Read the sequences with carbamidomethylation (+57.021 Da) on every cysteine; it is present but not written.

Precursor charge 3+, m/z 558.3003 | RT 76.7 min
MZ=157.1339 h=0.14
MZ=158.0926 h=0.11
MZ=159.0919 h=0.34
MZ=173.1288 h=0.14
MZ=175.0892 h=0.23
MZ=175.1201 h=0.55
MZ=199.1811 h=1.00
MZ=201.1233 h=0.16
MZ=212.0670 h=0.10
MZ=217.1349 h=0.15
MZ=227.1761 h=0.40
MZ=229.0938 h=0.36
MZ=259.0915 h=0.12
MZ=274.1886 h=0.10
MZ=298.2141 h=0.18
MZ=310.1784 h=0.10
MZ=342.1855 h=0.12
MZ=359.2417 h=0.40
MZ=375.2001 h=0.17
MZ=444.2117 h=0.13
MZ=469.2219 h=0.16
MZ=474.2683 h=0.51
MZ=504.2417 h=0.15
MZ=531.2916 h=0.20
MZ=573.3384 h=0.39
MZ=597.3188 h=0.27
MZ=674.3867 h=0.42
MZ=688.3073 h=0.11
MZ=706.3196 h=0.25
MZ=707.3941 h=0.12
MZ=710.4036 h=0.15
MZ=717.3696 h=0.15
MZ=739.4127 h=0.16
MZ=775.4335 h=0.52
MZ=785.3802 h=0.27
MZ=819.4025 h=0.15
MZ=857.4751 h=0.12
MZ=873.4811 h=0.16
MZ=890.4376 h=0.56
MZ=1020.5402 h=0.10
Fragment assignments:
  175.12 y1 +R
  359.24 y3 +AL
  474.27 y4 +D
  573.34 y5 +V
  674.39 y6 +T
  775.43 y7 +T
  229.09 b2 +NN
  785.38 b7
  158.09 y1-NH3
  212.07 b2-NH3
  444.21 internal KDEA
Best candidate: NNIKDEAITTVDALR [0.99]
Calculated mass: 1671.8792 Da
Mass error: -0.1 ppm
Intensity explained: 38%
Bond coverage: 8 of 14
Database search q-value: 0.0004
Measured neutral mass: 1671.879 Da
Order not shown by the fragments: I3-A7, A13-L14

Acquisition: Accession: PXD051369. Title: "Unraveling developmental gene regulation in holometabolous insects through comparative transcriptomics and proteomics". Taxonomy: Bombyx mori. Conditions of this sample: material: whole animal; time: pupa, day 3 post-pupation; stage: pupa. The proteins were cleaved with trypsin. MS instrument: Orbitrap Exploris 480 | fragmentation: HCD.